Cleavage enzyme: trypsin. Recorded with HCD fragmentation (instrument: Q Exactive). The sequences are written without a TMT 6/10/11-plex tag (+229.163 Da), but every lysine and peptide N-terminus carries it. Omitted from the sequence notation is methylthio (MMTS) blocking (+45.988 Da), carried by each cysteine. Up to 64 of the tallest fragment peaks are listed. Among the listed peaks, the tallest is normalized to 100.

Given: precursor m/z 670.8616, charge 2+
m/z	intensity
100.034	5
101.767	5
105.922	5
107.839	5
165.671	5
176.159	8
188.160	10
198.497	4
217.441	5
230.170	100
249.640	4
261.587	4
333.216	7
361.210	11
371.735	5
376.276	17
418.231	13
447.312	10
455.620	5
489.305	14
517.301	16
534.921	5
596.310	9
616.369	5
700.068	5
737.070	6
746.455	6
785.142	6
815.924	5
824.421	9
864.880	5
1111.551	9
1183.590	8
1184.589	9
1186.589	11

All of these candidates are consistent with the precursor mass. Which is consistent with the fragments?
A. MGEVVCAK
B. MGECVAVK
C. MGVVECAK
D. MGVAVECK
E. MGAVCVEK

Option C. Counting the matched b and y ions gives 5 for A, 3 for B, 8 for C, 5 for D and 3 for E.

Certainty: very high, 99%
Labelled peaks: tag ion at 230.170, a1 at 333.216, b1 at 361.210, y1 at 376.276, b2 at 418.231, y2 at 447.312, a3 at 489.305, b3 at 517.301, y3 at 596.310, b4 at 616.369, y5 at 824.421